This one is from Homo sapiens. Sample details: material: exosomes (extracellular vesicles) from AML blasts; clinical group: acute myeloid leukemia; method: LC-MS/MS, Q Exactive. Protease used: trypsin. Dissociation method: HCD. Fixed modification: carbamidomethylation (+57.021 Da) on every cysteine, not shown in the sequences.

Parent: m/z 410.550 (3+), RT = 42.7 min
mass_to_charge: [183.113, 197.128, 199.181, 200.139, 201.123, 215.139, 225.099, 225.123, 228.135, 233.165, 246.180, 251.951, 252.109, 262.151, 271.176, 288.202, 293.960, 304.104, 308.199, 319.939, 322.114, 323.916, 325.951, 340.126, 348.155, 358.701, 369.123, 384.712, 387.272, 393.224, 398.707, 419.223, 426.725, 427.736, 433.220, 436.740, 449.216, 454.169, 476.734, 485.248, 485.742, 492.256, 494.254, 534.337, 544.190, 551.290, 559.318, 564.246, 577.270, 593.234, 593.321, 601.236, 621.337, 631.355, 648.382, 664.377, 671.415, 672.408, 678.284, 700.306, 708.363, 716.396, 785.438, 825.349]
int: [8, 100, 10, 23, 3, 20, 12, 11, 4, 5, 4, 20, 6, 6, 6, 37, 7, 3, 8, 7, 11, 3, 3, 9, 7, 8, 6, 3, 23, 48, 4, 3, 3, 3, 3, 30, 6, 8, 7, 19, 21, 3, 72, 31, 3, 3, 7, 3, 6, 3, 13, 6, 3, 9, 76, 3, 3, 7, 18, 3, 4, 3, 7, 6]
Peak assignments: 215.14 (a(2)); 225.10 (int(SH)); 225.12 (b(2)-H2O); 252.11 (int(HN)); 271.18 (y(2)-NH3); 288.20 (y(2)); 322.11 (int(DSH-H2O)); 340.13 (int(DSH)); 384.71 (y(6)-NH3^2); 387.27 (y(3)); 393.22 (y(6)^2); 427.74 (y(7)-H2O^2); 436.74 (y(7)^2); 454.17 (int(DSHN)); 485.25 (y(8)-H2O^2); 485.74 (y(8)-NH3^2); 494.25 (y(8)^2); 534.34 (y(4)); 564.25 (b(5)-H2O); 631.36 (y(5)-NH3); 648.38 (y(5)); 678.28 (b(6)-H2O); 785.44 (y(6)); 825.35 (b(7)-H2O)
Likeliest peptide: EIDSHNFVIR (confidence 99%)
Calculated monoisotopic mass: 1228.6200 Da
Bonds covered: 7 of 9
From protein: CMP-N-acetylneuraminate-poly-alpha-2,8-sialyltransferase (ST8SIA4, Q92187)
Precursor neutral mass: 1228.628 Da
Residues whose order the peaks leave open: E1-I2, I9-R10